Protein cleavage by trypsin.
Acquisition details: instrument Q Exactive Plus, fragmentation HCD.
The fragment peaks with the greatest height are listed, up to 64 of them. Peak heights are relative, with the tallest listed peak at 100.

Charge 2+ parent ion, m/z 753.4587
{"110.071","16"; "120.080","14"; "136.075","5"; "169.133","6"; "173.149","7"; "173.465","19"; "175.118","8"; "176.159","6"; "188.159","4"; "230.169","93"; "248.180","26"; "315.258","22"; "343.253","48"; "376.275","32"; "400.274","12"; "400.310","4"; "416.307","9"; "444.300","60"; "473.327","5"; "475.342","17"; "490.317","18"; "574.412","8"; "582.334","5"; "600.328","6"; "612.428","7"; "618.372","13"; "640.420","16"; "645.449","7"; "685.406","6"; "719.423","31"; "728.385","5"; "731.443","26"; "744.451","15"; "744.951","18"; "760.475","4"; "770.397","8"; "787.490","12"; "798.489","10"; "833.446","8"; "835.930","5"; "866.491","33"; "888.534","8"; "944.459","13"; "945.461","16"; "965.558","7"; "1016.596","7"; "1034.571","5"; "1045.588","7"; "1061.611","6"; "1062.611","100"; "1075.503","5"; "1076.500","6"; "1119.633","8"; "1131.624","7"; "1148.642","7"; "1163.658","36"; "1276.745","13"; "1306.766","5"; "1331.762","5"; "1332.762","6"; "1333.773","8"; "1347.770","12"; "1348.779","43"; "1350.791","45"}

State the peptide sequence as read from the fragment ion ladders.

From precursor m/z 753.4587 and charge 2+, the neutral mass comes to 1504.903 Da.

y ladder from the C-terminus, baseline water + proton = 19.018:
y1 376.275: +357.257 = K(+229.16)
y2 490.317: +114.042 = N
y3 618.372: +128.055 = Q
y4 719.423: +101.051 = T
y5 866.491: +147.068 = F
y6 965.558: +99.067 = V
y7 1062.611: +97.053 = P
y8 1163.658: +101.047 = T
Subtract the last y ion from the whole peptide (MH+): 342.25 = L/I with the terminal +229.16

From a start of one proton (1.007), the b ions read from the N-terminal end:
b1 343.253: +342.246 = L/I with the terminal +229.16
b2 444.300: +101.047 = T
b4 640.420: +196.120 = possibly P + V (order not shown)
b5 787.490: +147.070 = F
b6 888.534: +101.044 = T
b7 1016.596: +128.062 = Q
Interval from the last b ion to the full peptide (MH+ less H2O): 471.30 = possibly K(+229.16) + N (order not shown)

The peptide in the match is (+229.16)-LTPVFTQNK(+229.16), at 1504.902 Da by calculation. The mass differences alone cannot distinguish L from I.

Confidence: secure
Fragment annotation: y1 +K(+229.16) at 376.275 | y2 +N at 490.317 | y3 +Q at 618.372 | y4 +T at 719.423 | y5 +F at 866.491 | y6 +V at 965.558 | y7 +P at 1062.611 | y8 +T at 1163.658 | y8++ at 582.334 | b1 +(+229.16)-L at 343.253 | b2 +T at 444.300 | b4 +PV at 640.420 | b5 +F at 787.490 | b6 +T at 888.534 | b7 +Q at 1016.596 | y7-NH3 at 1045.588 | a1 at 315.258 | a2 at 416.307 | a4 at 612.428 | prec-H2O++ at 744.451 | imm(F) at 120.080 | tag ion at 230.169 | prec-H2O++ M+1 at 744.951